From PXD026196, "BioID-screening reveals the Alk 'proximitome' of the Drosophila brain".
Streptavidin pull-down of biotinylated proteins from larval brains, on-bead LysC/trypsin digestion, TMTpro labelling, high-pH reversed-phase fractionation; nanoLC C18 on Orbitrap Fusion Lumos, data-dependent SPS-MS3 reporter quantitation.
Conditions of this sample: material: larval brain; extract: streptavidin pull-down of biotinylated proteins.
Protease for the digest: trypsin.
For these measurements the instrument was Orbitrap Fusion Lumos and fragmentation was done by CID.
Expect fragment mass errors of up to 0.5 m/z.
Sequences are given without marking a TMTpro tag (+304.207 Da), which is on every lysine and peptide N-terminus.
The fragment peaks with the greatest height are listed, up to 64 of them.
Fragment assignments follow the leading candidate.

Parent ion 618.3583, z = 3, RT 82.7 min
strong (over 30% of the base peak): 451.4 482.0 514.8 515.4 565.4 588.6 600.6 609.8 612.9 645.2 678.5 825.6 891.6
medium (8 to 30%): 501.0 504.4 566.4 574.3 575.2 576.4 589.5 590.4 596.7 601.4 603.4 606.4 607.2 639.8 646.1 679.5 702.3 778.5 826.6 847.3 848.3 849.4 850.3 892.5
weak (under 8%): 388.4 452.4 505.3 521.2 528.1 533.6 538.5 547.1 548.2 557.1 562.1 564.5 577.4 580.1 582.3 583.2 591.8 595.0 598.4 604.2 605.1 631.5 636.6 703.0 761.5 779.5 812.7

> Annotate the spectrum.
451.4 → y1 +K
565.4 → y2 +N
678.5 → y3 +L
825.6 → y4 +F
482.0 → y5^2 +H
538.5 → y6^2 +L
576.4 → b3 +VGD
778.5 → b5 +MA
891.6 → b6 +L
514.8 → b7^2 +H
588.6 → b8^2 +F
645.2 → b9^2 +L
702.3 → b10^2 +N
452.4 → y1 iso1
566.4 → y2 iso1
577.4 → b3 iso1
779.5 → b5 iso1
826.6 → y4 iso1
892.5 → b6 iso1

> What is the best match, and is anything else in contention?
VGDMALHFLNK
Estimated probability: 99%

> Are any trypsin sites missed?
No missed cleavages.

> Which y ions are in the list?
y1, y2, y3, y4, y5 and y6.

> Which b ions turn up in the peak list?
b3, b5, b6, b7, b8, b9 and b10.

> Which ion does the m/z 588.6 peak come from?
That peak, m/z 588.6, is b8^2: the first 8 residues (VGDMALHF), charge 2+.